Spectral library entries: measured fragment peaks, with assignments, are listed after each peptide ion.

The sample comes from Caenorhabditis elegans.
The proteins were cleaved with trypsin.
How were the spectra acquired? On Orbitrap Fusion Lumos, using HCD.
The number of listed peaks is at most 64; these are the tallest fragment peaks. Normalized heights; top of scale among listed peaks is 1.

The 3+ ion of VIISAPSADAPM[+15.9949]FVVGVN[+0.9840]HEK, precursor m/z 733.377
185.1658 : 1.00 [a(2)]
213.1608 : 0.88 [b(2)]
1273.6299 : 0.73 [y(11)]
857.9171 : 0.56 [y(16)^2]
684.3369 : 0.54 [y(6)]
783.4055 : 0.52 [y(7)]
528.2467 : 0.49 [y(4)]
371.1592 : 0.40 [PSAD internal]
1209.6256 : 0.37 [y(11)-CH4SO]
1080.5594 : 0.36
413.2167 : 0.32 [y(3)]
442.1959 : 0.28 [PSADA internal]
637.3177 : 0.27 [y(11)^2]
923.4544 : 0.25
353.2209 : 0.25
1022.5215 : 0.23
258.1472 : 0.20 [y(2)-H2O]
1029.5419 : 0.19 [y(9)]
254.1516 : 0.19
1344.6729 : 0.18 [y(12)]
882.4747 : 0.18 [y(8)]
825.9164 : 0.16 [y(16)-CH4SO^2]
848.9068 : 0.16 [y(16)-H2O^2]
861.4172 : 0.15
765.3915 : 0.14 [y(7)-H2O]
245.0978 : 0.14 [PM[+15.9949] internal]
1280.6610 : 0.13
932.4292 : 0.13
666.3320 : 0.13 [y(6)-H2O]
1134.5629 : 0.12
395.2682 : 0.12 [b(4)-H2O]
353.1475 : 0.12
627.3040 : 0.12 [y(5)]
510.2276 : 0.11 [y(4)-H2O]
491.2379 : 0.11 [PM[+15.9949]FV internal]
371.2328 : 0.11
413.2749 : 0.11 [b(4)]
777.3939 : 0.11
466.3046 : 0.11 [b(5)-H2O]
893.4465 : 0.10 [y(17)^2]
178.2389 : 0.10
727.3547 : 0.10
1291.6382 : 0.10
136.0766 : 0.10
185.0929 : 0.10 [PS internal]
683.3441 : 0.10
201.1237 : 0.10 [IS internal]
326.2451 : 0.10 [b(3)]
159.0921 : 0.10
238.1201 : 0.10
582.2579 : 0.10
776.3843 : 0.10
183.1146 : 0.10 [IS-H2O internal]
240.1348 : 0.10
1072.0504 : 0.10
529.2386 : 0.10
1275.6151 : 0.09
849.4357 : 0.09
1192.5991 : 0.09
199.1815 : 0.09
590.3069 : 0.09 [PM[+15.9949]FVV internal]
424.1842 : 0.09
936.9631 : 0.09 [y(18)^2]
1191.6222 : 0.08
Confidence: 90%
Runners-up: VIISAPSADAP[+15.9949]MFVVGVN[+0.9840]HEK (10%)

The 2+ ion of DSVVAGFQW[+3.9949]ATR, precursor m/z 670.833
940.4663 : 1.00 [y(8)]
869.4292 : 0.71 [y(7)]
284.1250 : 0.43 [b(3)-H2O]
1039.5323 : 0.42 [y(9)]
724.4562 : 0.27
723.4543 : 0.23
302.1352 : 0.22 [b(3)]
1079.5906 : 0.20
227.1031 : 0.16
401.2013 : 0.14 [b(4)]
540.3019 : 0.14
665.3381 : 0.13 [y(5)]
812.4085 : 0.13 [y(6)]
201.1236 : 0.12
853.4978 : 0.12
356.1471 : 0.11
159.0916 : 0.09 [imm(W)]
690.3933 : 0.09
802.4081 : 0.08
229.1183 : 0.08
199.1078 : 0.08
982.5337 : 0.07
233.1656 : 0.07
175.1193 : 0.07 [y(1)]
1022.5001 : 0.07 [y(9)-NH3]
203.0661 : 0.06 [b(2)]
513.3167 : 0.06
120.0806 : 0.06 [imm(F)]
852.4871 : 0.06
537.2801 : 0.06 [y(4)]
520.2541 : 0.06 [y(4)-NH3]
500.2624 : 0.05
219.1488 : 0.05
129.1020 : 0.04
658.3637 : 0.04
373.2127 : 0.04
256.1289 : 0.04
355.1615 : 0.04
183.1490 : 0.04
148.0742 : 0.04
859.4269 : 0.04
178.2496 : 0.04
274.1406 : 0.04 [a(3)]
981.5325 : 0.03
652.3282 : 0.03
994.5020 : 0.03
136.0762 : 0.03
1078.5659 : 0.03
657.3538 : 0.03
347.2074 : 0.03 [y(3)]
284.0909 : 0.03
729.4005 : 0.03
383.1937 : 0.03 [b(4)-H2O]
261.1591 : 0.03
247.1445 : 0.03
1094.5721 : 0.03
965.5298 : 0.03
480.5722 : 0.03
199.1431 : 0.03 [VV internal]
272.1652 : 0.02
529.2754 : 0.02
1063.5656 : 0.02
185.0558 : 0.02 [b(2)-H2O]
286.1401 : 0.02
Confidence: 90%